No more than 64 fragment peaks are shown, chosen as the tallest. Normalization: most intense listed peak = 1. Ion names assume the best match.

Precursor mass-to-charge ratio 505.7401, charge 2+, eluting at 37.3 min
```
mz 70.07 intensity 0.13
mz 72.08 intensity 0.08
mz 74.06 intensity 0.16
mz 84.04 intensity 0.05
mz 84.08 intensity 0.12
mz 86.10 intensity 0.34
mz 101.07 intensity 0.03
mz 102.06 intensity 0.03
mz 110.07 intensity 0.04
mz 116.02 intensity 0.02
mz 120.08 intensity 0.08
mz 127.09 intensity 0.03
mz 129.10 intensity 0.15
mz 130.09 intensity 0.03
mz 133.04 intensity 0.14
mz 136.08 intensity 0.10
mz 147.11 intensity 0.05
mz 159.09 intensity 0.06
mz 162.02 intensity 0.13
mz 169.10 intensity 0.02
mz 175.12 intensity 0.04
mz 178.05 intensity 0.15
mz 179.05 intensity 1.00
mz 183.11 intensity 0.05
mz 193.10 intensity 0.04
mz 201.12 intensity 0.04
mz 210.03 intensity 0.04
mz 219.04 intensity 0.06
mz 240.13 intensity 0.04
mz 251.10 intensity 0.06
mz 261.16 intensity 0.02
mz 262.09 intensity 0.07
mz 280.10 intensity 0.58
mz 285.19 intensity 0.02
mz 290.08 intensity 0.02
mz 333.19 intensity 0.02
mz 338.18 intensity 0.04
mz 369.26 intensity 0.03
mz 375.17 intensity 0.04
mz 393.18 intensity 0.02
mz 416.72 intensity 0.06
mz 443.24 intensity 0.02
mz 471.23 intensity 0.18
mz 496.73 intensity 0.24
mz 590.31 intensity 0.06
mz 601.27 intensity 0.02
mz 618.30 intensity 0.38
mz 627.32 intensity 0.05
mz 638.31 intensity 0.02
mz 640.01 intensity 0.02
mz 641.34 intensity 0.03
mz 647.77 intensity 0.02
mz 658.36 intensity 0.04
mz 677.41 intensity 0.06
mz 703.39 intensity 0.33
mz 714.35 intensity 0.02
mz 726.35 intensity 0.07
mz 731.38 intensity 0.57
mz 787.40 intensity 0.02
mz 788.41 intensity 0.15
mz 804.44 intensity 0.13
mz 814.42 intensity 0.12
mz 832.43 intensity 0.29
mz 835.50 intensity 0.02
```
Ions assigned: 179.05: y1 | 280.10: y2 | 393.18: y3 | 471.23: b4 | 618.30: b5 | 731.38: b6 | 832.43: b7 | 416.72: b7^2 | 262.09: y2-H2O | 375.17: y3-H2O | 601.27: b5-NH3 | 814.42: b7-H2O | 443.24: a4 | 590.31: a5 | 703.39: a6 | 804.44: a7 | 496.73: p-H2O^2 | 261.16: FL internal | 74.06: imm(T) | 84.04: imm(E-H2O) | 86.10: imm(L/I) | 102.06: imm(E) | 120.08: imm(F) | 133.04: imm(C(cam))
Matches:
1. RNAEFLTC[Carbamidomethyl] [strong]
Molecular formula: C42H67N13O14S
Theoretical neutral mass: 1009.4651 Da
Bonds covered: 4 of 7
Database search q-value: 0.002
From protein: Double-stranded RNA-specific adenosine deaminase (ADAR, P55265)
Location: 385-392
Organism: Homo sapiens

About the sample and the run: Species: Homo sapiens. Conditions of this sample: strain: HEK-293T; material: cells. The digest was prepared with trypsin. The spectra come from Q Exactive, and fragmentation was by HCD.